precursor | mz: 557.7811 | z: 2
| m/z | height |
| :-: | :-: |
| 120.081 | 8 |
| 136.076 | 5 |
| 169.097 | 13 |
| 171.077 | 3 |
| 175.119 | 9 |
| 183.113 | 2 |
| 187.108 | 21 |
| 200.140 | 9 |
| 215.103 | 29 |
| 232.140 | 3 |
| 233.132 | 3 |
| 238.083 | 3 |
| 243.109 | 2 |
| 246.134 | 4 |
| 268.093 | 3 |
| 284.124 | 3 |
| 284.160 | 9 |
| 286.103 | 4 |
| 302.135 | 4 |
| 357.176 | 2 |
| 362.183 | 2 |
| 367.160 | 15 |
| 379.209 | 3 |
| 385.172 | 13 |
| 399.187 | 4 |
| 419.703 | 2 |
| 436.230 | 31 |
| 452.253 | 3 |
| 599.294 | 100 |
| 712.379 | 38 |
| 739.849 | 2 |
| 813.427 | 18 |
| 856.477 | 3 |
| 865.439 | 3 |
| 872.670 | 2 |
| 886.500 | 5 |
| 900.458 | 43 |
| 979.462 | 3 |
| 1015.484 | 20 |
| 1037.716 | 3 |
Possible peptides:
#1 VDSTIYGFGR | 99%
Modified residues: none | Elemental formula: C50H75N13O16 | Theoretical neutral mass: 1113.5455 Da | Mass error: +1.9 ppm | Intensity explained: 78% | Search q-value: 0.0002 | Species: Candidatus Thiodictyon
Annotation:
120.08 imm F
136.08 imm Y
175.12 y1
187.11 a2
215.10 b2
232.14 y2
284.12 b3-H2O
302.14 b3
362.18 y3-NH3
379.21 y3
385.17 b4-H2O
436.23 y4
599.29 y5
712.38 y6
813.43 y7
900.46 y8
1015.48 y9

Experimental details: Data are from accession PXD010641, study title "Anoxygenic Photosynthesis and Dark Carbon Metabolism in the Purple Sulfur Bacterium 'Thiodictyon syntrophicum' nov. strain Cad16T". Biological source: Candidatus Thiodictyon syntrophicum str. Cad16. Sample details: strain: Cad16T; genome: GCA_002813775.1; material: cells from in situ dialysis bag culture; medium: autotrophic Pfennig's medium II; setting: Lake Cadagno chemocline, in situ. The proteins were cleaved with trypsin. Acquisition: HCD on Q Exactive.